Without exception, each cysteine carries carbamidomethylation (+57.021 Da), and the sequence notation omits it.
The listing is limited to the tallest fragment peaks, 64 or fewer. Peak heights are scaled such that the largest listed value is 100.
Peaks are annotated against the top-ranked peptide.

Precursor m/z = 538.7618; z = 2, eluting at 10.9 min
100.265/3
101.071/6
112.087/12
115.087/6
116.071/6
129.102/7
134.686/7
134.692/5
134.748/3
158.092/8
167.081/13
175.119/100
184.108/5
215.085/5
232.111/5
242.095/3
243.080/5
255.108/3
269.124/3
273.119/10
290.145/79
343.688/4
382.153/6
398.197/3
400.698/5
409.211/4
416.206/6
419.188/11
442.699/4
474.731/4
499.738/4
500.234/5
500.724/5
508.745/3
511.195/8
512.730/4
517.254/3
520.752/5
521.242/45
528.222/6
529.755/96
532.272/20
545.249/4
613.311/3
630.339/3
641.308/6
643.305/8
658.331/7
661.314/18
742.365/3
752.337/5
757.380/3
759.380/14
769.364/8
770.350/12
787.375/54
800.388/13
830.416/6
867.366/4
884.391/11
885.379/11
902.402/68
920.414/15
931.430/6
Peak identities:
- y1 +R, 175.119
- y2 +D, 290.145
- y3 +E, 419.188
- y4 +L, 532.272
- y5 +E, 661.314
- y6^2 +R, 409.211
- y7^2 +M, 474.731
- b3 +QMR, 416.206
- b4 +E, 545.249
- b5 +L, 658.331
- b6 +E, 787.375
- b7 +D, 902.402
- y1-NH3, 158.092
- y2-NH3, 273.119
- y5-H2O, 643.305
- y6-NH3, 800.388
- y6-NH3^2, 400.698
- y7-NH3, 931.430
- b2-H2O, 242.095
- b2-NH3, 243.080
- b3-H2O, 398.197
- b4-NH3, 528.222
- b5-NH3, 641.308
- b6-H2O, 769.364
- b6-NH3, 770.350
- b7-H2O, 884.391
- b7-NH3, 885.379
- b7-H2O^2, 442.699
- a1, 101.071
- a2, 232.111
- a4, 517.254
- a5, 630.339
- a6, 759.380
- parent-H2O^2, 529.755
- immonium R-NH3, 112.087
Match: QMRELEDR (0.99)
Mods: none
Explained intensity: 77%
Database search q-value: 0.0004
Protein's organism: Homo sapiens
Measured neutral mass: 1075.509 Da
Residues whose order the peaks leave open: none

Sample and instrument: Species: Homo sapiens. The sample: material: right atrium biopsy; clinical group: mitral valve regurgitation; fraction: 6. Proteolysis was carried out with trypsin. Fragmentation by HCD; spectra measured on Q Exactive.